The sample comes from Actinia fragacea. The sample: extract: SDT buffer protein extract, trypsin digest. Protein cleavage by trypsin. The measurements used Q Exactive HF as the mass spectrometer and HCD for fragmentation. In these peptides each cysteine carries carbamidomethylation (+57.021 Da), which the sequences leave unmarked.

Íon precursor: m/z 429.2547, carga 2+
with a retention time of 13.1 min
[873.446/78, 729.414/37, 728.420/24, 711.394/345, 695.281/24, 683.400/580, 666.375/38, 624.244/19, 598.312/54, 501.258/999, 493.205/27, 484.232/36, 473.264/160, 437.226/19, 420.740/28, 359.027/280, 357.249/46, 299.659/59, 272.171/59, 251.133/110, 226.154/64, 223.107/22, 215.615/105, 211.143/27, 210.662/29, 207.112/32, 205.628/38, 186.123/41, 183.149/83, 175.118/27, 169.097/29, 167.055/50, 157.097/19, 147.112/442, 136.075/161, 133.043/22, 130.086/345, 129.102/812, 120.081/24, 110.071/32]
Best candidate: KDKEPIK (55%); VNMRPIK (5%)
Another sequence also explains some of the peaks.
Peak identities, assuming the first:
[873.446/78 ?, 729.414/37 y6, 728.420/24 ?, 711.394/345 b6, 695.281/24 ?, 683.400/580 a6, 666.375/38 ?, 624.244/19 ?, 598.312/54 b5, 501.258/999 b4, 493.205/27 ?, 484.232/36 b4-NH3, 473.264/160 a4, 437.226/19 ?, 420.740/28 precursor-NH3++, 359.027/280 ?, 357.249/46 y3, 299.659/59 b5++, 272.171/59 ?, 251.133/110 b4++, 226.154/64 ?, 223.107/22 ?, 215.615/105 ?, 211.143/27 PI internal, 210.662/29 ?, 207.112/32 ?, 205.628/38 ?, 186.123/41 ?, 183.149/83 PI-CO internal, 175.118/27 ?, 169.097/29 ?, 167.055/50 ?, 157.097/19 ?, 147.112/442 y1, 136.075/161 ?, 133.043/22 ?, 130.086/345 y1-NH3, 129.102/812 y1-H2O, 120.081/24 ?, 110.071/32 ?]